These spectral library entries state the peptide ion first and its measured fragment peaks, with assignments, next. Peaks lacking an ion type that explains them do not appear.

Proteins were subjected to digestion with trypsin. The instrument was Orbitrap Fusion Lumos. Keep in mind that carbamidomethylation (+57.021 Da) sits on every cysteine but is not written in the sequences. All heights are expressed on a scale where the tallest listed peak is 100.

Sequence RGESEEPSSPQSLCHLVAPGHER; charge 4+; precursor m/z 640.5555
<peaks>
102.054 | 8 [imm. E]
110.071 | 7 [imm. H]
157.097 | 4 [int PS-CO]
167.081 | 6 [int PS-H2O]
175.118 | 8 [y1]
185.092 | 3 [int PS]
226.118 | 8 [int PQ]
298.151 | 8 [y5²⁺]
304.161 | 3 [y2]
343.172 | 5 [b3]
411.179 | 3 [int LCH]
412.196 | 3 [b4-H2O]
430.203 | 5 [b4]
531.252 | 6 [a5]
559.245 | 40 [b5]
578.264 | 4 [y5-NH3]
586.266 | 5 [int PQSLC]
595.294 | 45 [y5]
624.635 | 3 [y17³⁺]
624.975 | 6 [y17³⁺ iso1]
660.295 | 24 [a6]
666.330 | 35 [y6]
670.275 | 4 [b6-H2O]
688.284 | 91 [b6]
723.323 | 8 [int PQSLCH]
743.870 | 8 [y13-NH3²⁺]
765.396 | 35 [y7]
844.420 | 13 [y15²⁺]
854.365 | 12 [b8-H2O]
872.382 | 12 [b8]
878.480 | 21 [y8]
931.405 | 14 [a9]
941.398 | 6 [b9-H2O]
959.408 | 18 [b9]
1015.537 | 12 [y9]
1175.570 | 13 [y10]
1600.800 | 100 [y14]
1774.870 | 22 [y16]
1871.909 | 16 [y17]
</peaks>
How sure: confident, 99%

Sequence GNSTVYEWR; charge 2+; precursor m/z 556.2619
<peaks>
136.076 | 2 [imm. Y]
144.077 | 2 [a2]
155.045 | 10 [b2-NH3]
158.092 | 2 [y1-NH3]
159.092 | 2 [imm. W]
161.092 | 2 [int ST-CO]
171.076 | 2 [int ST-H2O]
172.071 | 20 [b2]
175.119 | 10 [y1]
189.087 | 2 [int ST]
241.093 | 6 [b3-H2O]
242.076 | 5 [b3-NH3]
259.104 | 6 [b3]
327.152 | 2 [y4²⁺]
342.140 | 5 [b4-H2O]
343.123 | 2 [b4-NH3]
344.171 | 8 [y2-NH3]
361.198 | 38 [y2]
441.209 | 2 [b5-H2O]
473.215 | 1 [y3-NH3]
490.240 | 17 [y3]
635.291 | 2 [y4-H2O]
636.275 | 4 [y4-NH3]
653.303 | 100 [y4]
752.371 | 58 [y5]
835.404 | 4 [y6-H2O]
853.418 | 33 [y6]
922.439 | 5 [y7-H2O]
940.451 | 35 [y7]
</peaks>
How sure: confident, 99%

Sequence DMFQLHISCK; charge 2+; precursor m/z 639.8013
<peaks>
101.071 | 5 [imm. Q]
104.052 | 5 [imm. M]
110.071 | 10 [imm. H]
120.081 | 61 [imm. F]
129.102 | 19 [y1-H2O]
130.086 | 9 [y1-NH3]
133.043 | 5 [imm. C(cam)]
147.113 | 17 [y1]
219.079 | 85 [a2]
220.080 | 6 [a2 iso1]
223.156 | 9 [int LH-CO]
247.074 | 50 [b2]
251.150 | 18 [int LH]
276.134 | 38 [int FQ]
289.134 | 4 [y2-H2O]
307.144 | 26 [y2]
322.662 | 6 [y5²⁺]
364.233 | 9 [int LHI]
379.210 | 8 [int QLH]
394.179 | 61 [y3]
434.230 | 11 [y7-H2O²⁺]
434.720 | 11 [y7-NH3²⁺]
492.293 | 4 [int QLHI]
507.257 | 38 [y4]
522.202 | 12 [b4]
526.274 | 11 [int FQLH]
626.310 | 5 [y5-H2O]
635.286 | 7 [b5]
644.317 | 69 [y5]
757.401 | 68 [y6]
772.341 | 17 [b6]
867.452 | 12 [y7-H2O]
868.428 | 30 [y7-NH3]
885.459 | 29 [y7]
1032.529 | 100 [y8]
</peaks>
How sure: confident, 99%